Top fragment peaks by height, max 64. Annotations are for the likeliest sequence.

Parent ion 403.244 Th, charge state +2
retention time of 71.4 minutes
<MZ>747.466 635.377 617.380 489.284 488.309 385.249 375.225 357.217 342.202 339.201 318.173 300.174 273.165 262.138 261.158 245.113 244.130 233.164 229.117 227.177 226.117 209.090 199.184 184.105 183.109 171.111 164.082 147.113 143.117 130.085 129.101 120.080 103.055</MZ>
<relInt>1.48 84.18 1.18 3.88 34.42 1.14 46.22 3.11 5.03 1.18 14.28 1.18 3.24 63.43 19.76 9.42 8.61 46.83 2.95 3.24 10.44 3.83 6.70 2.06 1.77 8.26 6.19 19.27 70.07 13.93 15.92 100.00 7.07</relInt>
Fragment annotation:
120.080 → F immonium
129.101 → y1-H2O
130.085 → y1-NH3
143.117 → a2
147.113 → y1
171.111 → b2
227.177 → int LL
229.117 → int LD
233.164 → int LF-CO
244.130 → y2-H2O
245.113 → y2-NH3
261.158 → int LF
262.138 → y2
300.174 → b3-H2O
342.202 → int LLD
357.217 → y3-H2O
375.225 → y3
488.309 → y4
635.377 → y5
Likeliest peptide: GLFLLDK
Confidence: 0.99
Chemical formula: C39H64N8O10; Explained intensity: 90%; Cleavages seen: 5 of 6; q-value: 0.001; Measured neutral mass: 804.473 Da

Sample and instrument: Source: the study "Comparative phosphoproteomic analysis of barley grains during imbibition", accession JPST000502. Sample details: organism: Hordeum vulgare; strain: Golden Promise; material: embryo; extract: phosphopeptide enrichment (HAMMOC, titania). The proteins had been digested by trypsin. MS/MS acquired on TripleTOF 5600.